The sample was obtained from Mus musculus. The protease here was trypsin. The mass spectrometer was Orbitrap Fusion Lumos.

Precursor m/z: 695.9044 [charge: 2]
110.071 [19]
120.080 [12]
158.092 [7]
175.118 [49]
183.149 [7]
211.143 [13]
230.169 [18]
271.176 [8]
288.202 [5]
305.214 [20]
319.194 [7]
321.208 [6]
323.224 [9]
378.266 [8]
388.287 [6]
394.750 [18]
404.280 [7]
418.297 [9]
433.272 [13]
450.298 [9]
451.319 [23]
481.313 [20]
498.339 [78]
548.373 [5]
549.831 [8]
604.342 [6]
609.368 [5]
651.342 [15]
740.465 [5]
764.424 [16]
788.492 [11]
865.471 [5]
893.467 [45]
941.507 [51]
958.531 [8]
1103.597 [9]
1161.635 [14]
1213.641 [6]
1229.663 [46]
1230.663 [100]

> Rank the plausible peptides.
  [+304.2071]-QW[+31.9898]LEPLLR (very likely, 90%)

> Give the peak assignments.
y1-NH3 at 158.092, y1 at 175.118, int. PL-CO at 183.149, int. PL at 211.143, y2-NH3 at 271.176, y2 at 288.202, tag ion at 305.214, b1 at 433.272, y4-NH3 at 481.313, y4 at 498.339, y5-H2O at 609.368, b2 at 651.342, y6 at 740.465, b3 at 764.424, a4 at 865.471, b4 at 893.467, y7-NH3 at 941.507, y7 at 958.531, b6 at 1103.597

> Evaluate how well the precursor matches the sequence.
The error is +0.1 ppm relative to the theoretical m/z of 695.9043.

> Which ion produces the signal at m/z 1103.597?
At m/z 1103.597: b6, corresponding to the first 6 residues (QWLEPL), charge 1+.

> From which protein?
Acyl-CoA dehydrogenase family member 11 (Acad11, Q80XL6), residues 489 to 496.